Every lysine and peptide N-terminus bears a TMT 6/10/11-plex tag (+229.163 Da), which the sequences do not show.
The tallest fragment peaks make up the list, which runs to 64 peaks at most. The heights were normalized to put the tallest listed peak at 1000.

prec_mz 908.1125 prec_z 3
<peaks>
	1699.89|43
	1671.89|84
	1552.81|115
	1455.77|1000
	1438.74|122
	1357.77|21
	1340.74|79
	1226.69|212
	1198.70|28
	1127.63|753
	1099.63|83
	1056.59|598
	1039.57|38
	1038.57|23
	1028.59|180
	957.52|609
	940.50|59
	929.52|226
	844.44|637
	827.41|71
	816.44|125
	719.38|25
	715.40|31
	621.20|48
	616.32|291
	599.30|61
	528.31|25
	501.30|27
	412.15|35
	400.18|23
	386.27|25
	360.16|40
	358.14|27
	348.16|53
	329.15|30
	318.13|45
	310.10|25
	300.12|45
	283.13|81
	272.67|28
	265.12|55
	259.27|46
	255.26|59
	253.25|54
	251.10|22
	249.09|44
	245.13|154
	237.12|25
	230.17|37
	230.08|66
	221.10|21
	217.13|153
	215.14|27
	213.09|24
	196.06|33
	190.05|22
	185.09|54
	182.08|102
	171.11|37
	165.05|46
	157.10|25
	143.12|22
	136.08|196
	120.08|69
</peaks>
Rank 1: RDDVELVAVNDPFITTDYM(ox)TY [very high, 99%]
Molecular formula: C118[13C]4H185N26[15N]O41S
Monoisotopic mass: 2721.3047 Da
Error: +4.0 ppm
Explained intensity: 92%
Backbone bonds with an ion: 15 of 20
Precursor neutral mass: 2721.316 Da
Labelled peaks: 120.08 -> immonium F; 136.08 -> immonium Y; 143.12 -> int(VA-CO); 171.11 -> int(VA); 182.08 -> y1; 185.09 -> int(DP-CO); 213.09 -> int(DP); 215.14 -> int(IT); 217.13 -> int(PF-CO); 221.10 -> int(M(ox)T-CO); 230.17 -> intact tag; 245.13 -> int(PF); 249.09 -> int(M(ox)T); 265.12 -> y2-H2O; 283.13 -> y2; 300.12 -> int(TTD-H2O); 318.13 -> int(TTD); 329.15 -> int(VND); 360.16 -> int(DPF); 386.27 -> b1; 400.18 -> int(AVND); 412.15 -> y3-H2O; 501.30 -> b2; 599.30 -> b3-NH3; 616.32 -> b3; 715.40 -> b4; 719.38 -> b11-H2O²⁺; 816.44 -> a5; 827.41 -> b5-NH3; 844.44 -> b5; 929.52 -> a6; 940.50 -> b6-NH3; 957.52 -> b6; 1028.59 -> a7; 1038.57 -> b7-H2O; 1039.57 -> b7-NH3; 1056.59 -> b7; 1099.63 -> a8; 1127.63 -> b8; 1198.70 -> a9; 1226.69 -> b9; 1340.74 -> b10; 1438.74 -> b11-NH3; 1455.77 -> b11; 1552.81 -> b12; 1671.89 -> a13; 1699.89 -> b13

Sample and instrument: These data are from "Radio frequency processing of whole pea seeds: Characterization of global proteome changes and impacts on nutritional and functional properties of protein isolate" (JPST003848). The sample comes from Lathyrus oleraceus subsp. oleraceus. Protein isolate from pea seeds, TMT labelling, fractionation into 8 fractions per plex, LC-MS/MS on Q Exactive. Conditions of this sample: material: seed protein isolate. Enzyme used for proteolysis: trypsin. Spectrometer: Q Exactive.